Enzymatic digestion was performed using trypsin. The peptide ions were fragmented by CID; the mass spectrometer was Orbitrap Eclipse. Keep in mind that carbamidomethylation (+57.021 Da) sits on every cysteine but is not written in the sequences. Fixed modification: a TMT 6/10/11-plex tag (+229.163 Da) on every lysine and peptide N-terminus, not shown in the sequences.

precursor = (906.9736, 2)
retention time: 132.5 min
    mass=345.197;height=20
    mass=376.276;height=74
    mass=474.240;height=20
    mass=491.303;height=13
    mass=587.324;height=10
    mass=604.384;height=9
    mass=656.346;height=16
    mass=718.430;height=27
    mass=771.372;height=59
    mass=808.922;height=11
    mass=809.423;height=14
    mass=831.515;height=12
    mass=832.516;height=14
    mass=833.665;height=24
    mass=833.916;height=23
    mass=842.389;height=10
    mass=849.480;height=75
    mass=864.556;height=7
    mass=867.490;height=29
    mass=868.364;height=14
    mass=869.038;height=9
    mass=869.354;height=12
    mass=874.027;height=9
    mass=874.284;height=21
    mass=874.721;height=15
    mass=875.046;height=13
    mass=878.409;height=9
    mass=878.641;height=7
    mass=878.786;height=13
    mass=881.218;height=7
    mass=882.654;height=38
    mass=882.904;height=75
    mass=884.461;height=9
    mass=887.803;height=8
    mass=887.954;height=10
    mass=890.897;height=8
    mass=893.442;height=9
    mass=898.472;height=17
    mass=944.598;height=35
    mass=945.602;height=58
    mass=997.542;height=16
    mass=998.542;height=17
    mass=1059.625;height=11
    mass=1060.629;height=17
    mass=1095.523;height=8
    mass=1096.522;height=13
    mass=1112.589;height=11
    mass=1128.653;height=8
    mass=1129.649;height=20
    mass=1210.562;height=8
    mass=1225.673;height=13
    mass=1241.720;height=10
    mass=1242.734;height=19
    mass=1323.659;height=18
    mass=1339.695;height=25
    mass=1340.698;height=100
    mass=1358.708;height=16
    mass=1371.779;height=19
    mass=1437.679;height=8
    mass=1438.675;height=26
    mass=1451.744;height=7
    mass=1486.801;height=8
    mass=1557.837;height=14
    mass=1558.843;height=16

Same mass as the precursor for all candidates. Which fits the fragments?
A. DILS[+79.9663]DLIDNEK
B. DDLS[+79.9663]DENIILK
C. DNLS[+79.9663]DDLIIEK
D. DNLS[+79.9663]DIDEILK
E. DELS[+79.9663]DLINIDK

(E)
How many b and y ions does each candidate match? 3 for A, 3 for B, 3 for C, 3 for D and 13 for E.

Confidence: firm
Fragment matches: 345.197 = b(1), 376.276 = y(1), 474.240 = b(2), 491.303 = y(2), 587.324 = b(3), 604.384 = y(3), 656.346 = b(4)-98, 718.430 = y(4), 771.372 = b(5)-98, 831.515 = y(5), 869.354 = b(5), 884.461 = b(6)-98, 944.598 = y(6), 997.542 = b(7)-98, 998.542 = b(7)-98 iso1, 1059.625 = y(7), 1095.523 = b(7), 1128.653 = y(8)-98, 1241.720 = y(9)-98, 1437.679 = b(10)